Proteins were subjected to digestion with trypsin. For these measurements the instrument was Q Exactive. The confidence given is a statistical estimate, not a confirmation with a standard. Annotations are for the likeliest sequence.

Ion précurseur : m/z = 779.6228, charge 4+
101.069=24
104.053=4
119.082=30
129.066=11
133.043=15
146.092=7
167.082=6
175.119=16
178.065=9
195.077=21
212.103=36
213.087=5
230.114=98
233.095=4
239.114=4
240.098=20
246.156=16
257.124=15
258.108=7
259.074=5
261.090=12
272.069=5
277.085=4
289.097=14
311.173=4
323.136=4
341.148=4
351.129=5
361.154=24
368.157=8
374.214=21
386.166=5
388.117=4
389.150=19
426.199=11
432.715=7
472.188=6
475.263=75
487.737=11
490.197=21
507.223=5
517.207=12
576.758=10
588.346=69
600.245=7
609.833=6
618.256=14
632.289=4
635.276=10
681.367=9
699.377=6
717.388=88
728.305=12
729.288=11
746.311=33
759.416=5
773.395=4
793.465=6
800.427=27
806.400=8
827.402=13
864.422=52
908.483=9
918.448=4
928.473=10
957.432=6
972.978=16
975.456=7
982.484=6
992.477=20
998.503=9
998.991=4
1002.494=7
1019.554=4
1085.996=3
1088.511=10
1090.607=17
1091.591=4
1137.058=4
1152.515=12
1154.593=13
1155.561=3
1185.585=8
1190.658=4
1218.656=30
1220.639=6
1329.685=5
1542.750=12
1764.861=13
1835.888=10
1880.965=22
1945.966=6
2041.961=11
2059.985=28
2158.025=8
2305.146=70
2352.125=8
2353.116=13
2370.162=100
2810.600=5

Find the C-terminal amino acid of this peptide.
Arginine, R.

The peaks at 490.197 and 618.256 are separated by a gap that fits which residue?
The step is 128.059; glutamine (Q) has residue mass 128.059 and matches it.

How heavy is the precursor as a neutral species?
First m/z − 1.00728, then × 4: 3114.462 Da.

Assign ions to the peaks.
y20 (2370.162) | b2 (230.114) | y6 (717.388) | y4 (475.263) | y5 (588.346) | y7 (864.422) | b2-H2O (212.103) | b6 (746.311) | y17 (2059.985) | y7-CH4SO (800.427) | b3 (361.154) | y16-CH4SO (1880.965) | y3 (374.214) | b4 (490.197) | y8 (992.477) | internal-EQ-H2O (240.098) | internal-QME (389.150) | y2 (246.156) | y1 (175.119) | y16^2+ (972.978) | internal-QQ (257.124) | Imm-C(cam) (133.043) | b5 (618.256) | internal-QC[+57.0215] (289.097) | y20-NH3 (2353.116) | b15 (1764.861) | b6-H2O (728.305) | y9 (1152.515) | internal-ME (261.090) | internal-QMEQ (517.207) | y8-H2O^2+ (487.737) | b6-NH3 (729.288) | internal-PNVD (426.199) | b16 (1835.888) | y9-CH4SO (1088.511) | y9^2+ (576.758) | internal-PNVDVR (681.367) | internal-EQQ-H2O (368.157) | y20-H2O (2352.125) | y20^2+ (1185.585) | y8-NH3 (975.456) | internal-EQ (258.108) | b5-H2O (600.245) | y7^2+ (432.715) | b17^2+ (982.484) | b17-H2O (1945.966) | b4-H2O (472.188) | y6-H2O (699.377) | b2-NH3 (213.087) | internal-EQQ (386.166) | internal-M[+15.9949]E-H2O (259.074) | Imm-M (104.053) | internal-M[+15.9949]E (277.085) | y19^2+ (1137.058) | internal-PNV (311.173) | b16^2+ (918.448) | internal-ME-CO (233.095)

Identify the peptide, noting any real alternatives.
TQMEQQPNVDVRPQLAQC[+57.0215]QM[+15.9949]ELTQAR (prob. 99%)

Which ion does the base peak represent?
The ion at m/z 2370.162 is y20, corresponding to the last 20 residues (PNVDVRPQLAQCQMELTQAR), charge 1+.

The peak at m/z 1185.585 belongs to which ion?
It is y20^2+ at m/z 1185.585: the last 20 residues (PNVDVRPQLAQCQMELTQAR), charge 2+.

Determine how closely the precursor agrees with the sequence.
Calculated m/z 779.6234 implies an error of -0.8 ppm.

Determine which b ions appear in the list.
b2, b3, b4, b5, b6, b15, b16 and b17.